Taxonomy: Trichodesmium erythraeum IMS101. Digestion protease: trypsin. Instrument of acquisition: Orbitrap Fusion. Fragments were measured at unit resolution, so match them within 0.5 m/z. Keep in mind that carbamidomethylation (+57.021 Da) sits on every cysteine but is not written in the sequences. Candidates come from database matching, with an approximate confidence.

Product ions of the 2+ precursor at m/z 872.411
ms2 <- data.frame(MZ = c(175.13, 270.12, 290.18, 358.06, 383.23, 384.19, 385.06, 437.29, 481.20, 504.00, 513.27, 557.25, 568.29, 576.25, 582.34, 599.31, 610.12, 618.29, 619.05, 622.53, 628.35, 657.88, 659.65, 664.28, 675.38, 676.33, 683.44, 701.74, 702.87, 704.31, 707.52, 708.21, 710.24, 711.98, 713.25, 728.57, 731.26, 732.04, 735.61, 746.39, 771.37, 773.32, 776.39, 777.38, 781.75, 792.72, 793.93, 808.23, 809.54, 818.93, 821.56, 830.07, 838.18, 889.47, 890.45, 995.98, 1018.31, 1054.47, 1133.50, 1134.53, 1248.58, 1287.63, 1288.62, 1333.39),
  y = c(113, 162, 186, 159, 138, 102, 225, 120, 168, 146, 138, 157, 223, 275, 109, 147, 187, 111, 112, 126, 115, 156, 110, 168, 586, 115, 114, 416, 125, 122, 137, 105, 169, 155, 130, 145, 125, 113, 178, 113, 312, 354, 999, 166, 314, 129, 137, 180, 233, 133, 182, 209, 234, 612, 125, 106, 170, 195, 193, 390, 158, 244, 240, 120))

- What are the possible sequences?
  LNGGPGDDELTGGASIDR
Probability correct: 0.99
Lower-ranked matches: none

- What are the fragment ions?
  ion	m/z
y1	175.13
y2	290.18
y6	618.29
y7	675.38
y8	776.39
y9	889.47
y11	1133.50
y12	1248.58
y14²⁺	701.74
y13-H2O	1287.63
b8-H2O	708.21
y7 isotope	676.33
y8 isotope	777.38
y9 isotope	890.45
y13-H2O isotope	1288.62

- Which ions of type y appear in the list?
  y1, y2, y6, y7, y8, y9, y11, y12 and y14.

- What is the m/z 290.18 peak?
  m/z 290.18 is due to y2, that is, the last 2 residues (DR), charge 1+.

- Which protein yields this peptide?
  Hemolysin-type calcium-binding region (Tery_2055, Q113M8), residues 524 to 541.